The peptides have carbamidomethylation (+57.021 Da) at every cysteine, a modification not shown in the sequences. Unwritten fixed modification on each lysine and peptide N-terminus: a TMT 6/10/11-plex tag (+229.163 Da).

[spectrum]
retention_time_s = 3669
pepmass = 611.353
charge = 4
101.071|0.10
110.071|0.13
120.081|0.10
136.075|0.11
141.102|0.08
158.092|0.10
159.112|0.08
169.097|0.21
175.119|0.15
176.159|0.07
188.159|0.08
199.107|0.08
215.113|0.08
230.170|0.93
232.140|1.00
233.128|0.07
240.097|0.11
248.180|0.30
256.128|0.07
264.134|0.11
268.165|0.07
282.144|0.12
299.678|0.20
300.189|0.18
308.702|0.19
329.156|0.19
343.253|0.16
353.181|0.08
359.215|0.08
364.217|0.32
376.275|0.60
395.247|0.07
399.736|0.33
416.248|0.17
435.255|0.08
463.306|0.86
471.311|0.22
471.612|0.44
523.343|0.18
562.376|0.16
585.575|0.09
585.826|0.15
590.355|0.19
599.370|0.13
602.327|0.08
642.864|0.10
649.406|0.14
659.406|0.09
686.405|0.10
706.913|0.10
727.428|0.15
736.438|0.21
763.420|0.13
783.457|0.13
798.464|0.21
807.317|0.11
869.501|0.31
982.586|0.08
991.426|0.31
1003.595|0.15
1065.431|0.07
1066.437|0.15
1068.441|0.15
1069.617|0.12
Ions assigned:
376.275	y1 +K
463.306	y2 +S
562.376	y3 +V
649.406	y4 +S
736.438	y5 +S
1003.595	y8 +PAV
343.253	b1 +L
471.311	b2 +Q
599.370	b3 +Q
727.428	b4 +Q
798.464	b5 +A
869.501	b6 +A
982.586	b7 +L
1069.617	b8 +S
268.165	int PAV
101.071	imm Q
230.170	intact tag
Likeliest peptide: LQQQAALSPTTAPAVSSVSK
Assignment confidence: 99%
Elemental formula: C101[13C]8H186N26[15N]2O34
Backbone bonds with an ion: 14 of 19
From protein: Transcriptional repressor p66-beta (Gatad2b, Q8VHR5)
Species: Mus musculus
Measured neutral mass: 2441.383 Da

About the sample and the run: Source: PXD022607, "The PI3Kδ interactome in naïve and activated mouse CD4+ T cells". The biological source of the sample is Mus musculus. Conditions of this sample: material: CD4+ T cell blasts; extract: streptavidin affinity purification; mixed: p110δ-AviTag vs control pull-down, unstimulated vs TCR-stimulated. The protein sample was treated with trypsin for digestion. The spectra come from Q Exactive Plus, and fragmentation was by HCD.